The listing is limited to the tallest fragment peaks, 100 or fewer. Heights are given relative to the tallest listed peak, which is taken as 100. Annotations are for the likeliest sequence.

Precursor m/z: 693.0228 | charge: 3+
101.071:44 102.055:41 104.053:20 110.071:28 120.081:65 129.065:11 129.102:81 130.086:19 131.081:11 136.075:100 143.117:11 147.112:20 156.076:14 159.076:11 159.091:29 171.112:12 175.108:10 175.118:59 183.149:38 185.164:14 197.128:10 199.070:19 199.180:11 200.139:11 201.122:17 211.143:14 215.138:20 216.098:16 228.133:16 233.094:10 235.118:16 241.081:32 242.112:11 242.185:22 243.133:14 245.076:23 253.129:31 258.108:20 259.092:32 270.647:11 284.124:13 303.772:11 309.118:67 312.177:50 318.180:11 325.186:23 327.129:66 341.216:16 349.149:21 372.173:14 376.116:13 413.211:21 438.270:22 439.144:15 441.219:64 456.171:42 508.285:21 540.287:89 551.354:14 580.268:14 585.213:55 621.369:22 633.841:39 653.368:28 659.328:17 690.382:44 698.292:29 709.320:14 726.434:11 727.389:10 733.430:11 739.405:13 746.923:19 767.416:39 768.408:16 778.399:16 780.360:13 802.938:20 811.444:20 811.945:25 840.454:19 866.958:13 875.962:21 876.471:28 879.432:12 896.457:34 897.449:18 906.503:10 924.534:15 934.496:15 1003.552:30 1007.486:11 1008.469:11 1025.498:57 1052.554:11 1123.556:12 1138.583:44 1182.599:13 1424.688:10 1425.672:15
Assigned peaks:
mz,ion
175.118,y1
312.177,y2
441.219,y3
540.287,y4
270.647,y4^2
653.368,y5
767.416,y6
896.457,y7
1025.498,y8
1138.583,y9
633.841,y10^2
690.382,y11^2
746.923,y12^2
811.444,y13^2
875.962,y14^2
199.070,b2
327.129,b3
456.171,b4
585.213,b5
698.292,b6
1052.554,b9
1424.688,b12
318.180,y5-H2O^2
879.432,y7-NH3
1007.486,y8-H2O
1008.469,y8-NH3
802.938,y13-NH3^2
866.958,y14-H2O^2
309.118,b3-H2O
439.144,b4-NH3
200.139,int(NL-CO)
215.138,int(EI-CO)
216.098,int(SQ)
228.133,int(NL)
241.081,int(EE-H2O)
242.185,int(LK)
243.133,int(EI)
258.108,int(QE)
259.092,int(EE)
372.173,int(EEI)
101.071,imm(Q)
102.055,imm(E)
110.071,imm(H)
811.945,y13^2+i
876.471,y14^2+i
Peptide: (pyro)-QSQEEILKIEENLVEHR
Conf.: high, 99%
Alternative assignments: none
Share of listed intensity explained: 56%; Backbone bonds with an ion: 15 of 16; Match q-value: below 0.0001; Source protein: GRIP and coiled-coil domain-containing protein 2-like (LOC116301995, A0A6P8IJG5); Location: 1184-1200

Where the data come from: Organism of origin: Actinia fragacea. Recorded for this sample: material: nematocysts; extract: SDT buffer protein extract, trypsin digest. The proteins underwent trypsin digestion. Acquired on Q Exactive HF.